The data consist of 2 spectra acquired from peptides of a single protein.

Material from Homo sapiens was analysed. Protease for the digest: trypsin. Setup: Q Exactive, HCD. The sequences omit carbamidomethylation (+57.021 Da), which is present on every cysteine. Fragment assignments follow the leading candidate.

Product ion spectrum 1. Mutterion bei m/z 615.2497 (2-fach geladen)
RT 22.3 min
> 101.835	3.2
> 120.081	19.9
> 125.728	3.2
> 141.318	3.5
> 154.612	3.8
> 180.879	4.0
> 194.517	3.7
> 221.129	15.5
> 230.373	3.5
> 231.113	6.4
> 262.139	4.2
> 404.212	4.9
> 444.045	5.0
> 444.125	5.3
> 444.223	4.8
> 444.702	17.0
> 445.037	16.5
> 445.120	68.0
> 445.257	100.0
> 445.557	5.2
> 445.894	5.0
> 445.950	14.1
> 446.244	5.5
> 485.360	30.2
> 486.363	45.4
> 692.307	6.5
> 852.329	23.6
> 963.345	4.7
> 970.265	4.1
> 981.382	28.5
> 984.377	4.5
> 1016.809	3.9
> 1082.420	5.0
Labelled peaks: 120.081 imm. F, 221.129 a2, 231.113 b2-H2O, 262.139 y2, 404.212 y4, 692.307 y6, 852.329 y7, 981.382 y8, 1082.420 y9
Top hit: FTECCQAADK
Match confidence: high, 99%

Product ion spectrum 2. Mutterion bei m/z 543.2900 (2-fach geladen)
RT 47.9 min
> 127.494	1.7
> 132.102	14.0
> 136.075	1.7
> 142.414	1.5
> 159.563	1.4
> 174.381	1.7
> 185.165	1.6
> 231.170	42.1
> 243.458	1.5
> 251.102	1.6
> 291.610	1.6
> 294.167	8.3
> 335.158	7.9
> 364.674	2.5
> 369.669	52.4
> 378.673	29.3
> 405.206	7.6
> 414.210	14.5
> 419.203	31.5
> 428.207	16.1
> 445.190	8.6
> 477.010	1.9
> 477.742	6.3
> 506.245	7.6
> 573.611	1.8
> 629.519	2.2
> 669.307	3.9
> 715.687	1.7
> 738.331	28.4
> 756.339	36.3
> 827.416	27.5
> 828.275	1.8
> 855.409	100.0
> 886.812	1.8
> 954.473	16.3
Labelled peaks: 132.102 y1, 136.075 imm. Y, 231.170 y2, 251.102 YS internal, 294.167 b2, 335.158 b5²⁺, 369.669 b6-H2O²⁺, 378.673 b6²⁺, 419.203 b7-H2O²⁺, 428.207 b7²⁺, 477.742 b8²⁺, 506.245 b4, 669.307 b5, 738.331 b6-H2O, 756.339 b6, 827.416 a7, 855.409 b7, 954.473 b8
Top hit: RHPDYSVVL
Match confidence: high, 99%

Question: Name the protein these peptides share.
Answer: Albumin (ALB, P02768).

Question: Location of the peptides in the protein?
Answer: FTECCQAADK (189-198), RHPDYSVVL (361-369).

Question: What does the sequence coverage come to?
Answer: The coverage comes to 19 of 609 residues, or 3%.